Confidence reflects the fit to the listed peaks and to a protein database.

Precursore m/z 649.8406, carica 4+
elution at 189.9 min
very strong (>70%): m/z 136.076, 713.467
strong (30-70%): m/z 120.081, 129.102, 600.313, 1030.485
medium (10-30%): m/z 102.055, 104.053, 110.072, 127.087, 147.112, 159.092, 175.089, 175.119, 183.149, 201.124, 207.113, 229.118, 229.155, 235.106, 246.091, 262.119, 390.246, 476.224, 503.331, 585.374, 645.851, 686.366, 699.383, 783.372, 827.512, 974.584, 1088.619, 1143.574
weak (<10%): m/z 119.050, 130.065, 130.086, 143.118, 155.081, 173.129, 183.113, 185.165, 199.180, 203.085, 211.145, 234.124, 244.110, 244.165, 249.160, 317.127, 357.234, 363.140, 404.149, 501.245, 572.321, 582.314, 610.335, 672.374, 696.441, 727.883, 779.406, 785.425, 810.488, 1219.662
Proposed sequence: KGWEVVESDLYAMNFNPIISRK
Match probability: 90%
PTMs: none
Theoretical neutral mass: 2595.3155 Da
Share of listed intensity explained: 77%
Bonds covered: 14 of 21
From protein: NAD(P)H dehydrogenase [quinone] 1 (NQO1, P15559)
Position in protein: 33-54
Order not shown by the fragments: K1-E4, E7-D9, P17-I18, S20-R21
Marked peaks:
136.076: immonium Y
713.467: y6
120.081: immonium F
129.102: y1-H2O
600.313: b5
1030.485: b9
699.383: b6
827.512: y7
503.331: y4
201.124: internal IS
102.055: immonium E
207.113: internal YA-CO
974.584: y8
390.246: y3
229.118: internal EV
262.119: internal NF
1088.619: y9
235.106: internal YA
246.091: internal MN
183.149: internal PI-CO
147.112: y1
1143.574: b10
159.092: immonium W
175.089: internal AM-CO
104.053: immonium M
645.851: y11++
130.086: y1-NH3
572.321: a5
234.124: internal NF-CO
1219.662: y10
810.488: y7-NH3
501.245: b4
244.110: internal GW
317.127: internal AMN
211.145: internal PI
610.335: y10++
696.441: y6-NH3
357.234: y6++
173.129: internal IS-CO
203.085: internal AM
183.113: internal IS-H2O

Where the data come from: Material from Homo sapiens was analysed. Recorded for this sample: material: primary fibroblasts; treatment: interleukin 1-beta; extract: cytoplasmic fraction; method: Q Exactive, data-dependent, label-free. Proteins were cut into peptides with trypsin. The peptide ions were fragmented by HCD.